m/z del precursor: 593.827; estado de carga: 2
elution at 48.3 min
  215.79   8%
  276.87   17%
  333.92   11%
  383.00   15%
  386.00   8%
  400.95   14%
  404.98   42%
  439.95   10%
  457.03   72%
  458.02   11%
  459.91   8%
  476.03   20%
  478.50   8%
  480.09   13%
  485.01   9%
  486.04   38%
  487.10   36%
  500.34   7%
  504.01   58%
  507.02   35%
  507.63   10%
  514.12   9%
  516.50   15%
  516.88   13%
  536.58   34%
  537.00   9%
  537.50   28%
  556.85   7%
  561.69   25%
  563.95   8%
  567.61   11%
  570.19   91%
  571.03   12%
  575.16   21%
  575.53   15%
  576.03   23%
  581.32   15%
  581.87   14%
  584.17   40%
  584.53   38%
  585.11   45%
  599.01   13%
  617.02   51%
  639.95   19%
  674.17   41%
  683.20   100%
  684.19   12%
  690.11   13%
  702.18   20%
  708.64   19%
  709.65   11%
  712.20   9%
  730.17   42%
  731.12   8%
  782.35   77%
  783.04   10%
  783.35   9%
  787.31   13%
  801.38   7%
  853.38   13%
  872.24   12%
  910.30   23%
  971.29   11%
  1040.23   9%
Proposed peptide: M[+15.9949]EGAVILPNVK
Certainty: very high
Alternative assignments: none
Modifications: oxidation on M1
Cleavages seen: 7 of 10
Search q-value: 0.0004
Order not fixed by the main ion series: M1-E2, P8-V10
Peak identities:
ion	m/z
b2	276.87
b3	333.92
b4	404.98
y4	457.03
y4 isotope	458.02
a5	476.03
b5-H2O	486.04
b5	504.01
y5	570.19
y5 isotope	571.03
parent-H2O++	585.11
b6-H2O	599.01
b6	617.02
y6	683.20
y6 isotope	684.19
a7	702.18
b7-H2O	712.20
b7	730.17
b7 isotope	731.12
y7	782.35
y8	853.38
y9	910.30
b10	1040.23

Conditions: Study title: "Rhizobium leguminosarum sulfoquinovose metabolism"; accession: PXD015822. Organism(s): Rhizobium cf. leguminosarum. Protease: trypsin. Instrument: LTQ Orbitrap Elite (fragmentation by CID). Fragment tolerance: 0.5 m/z.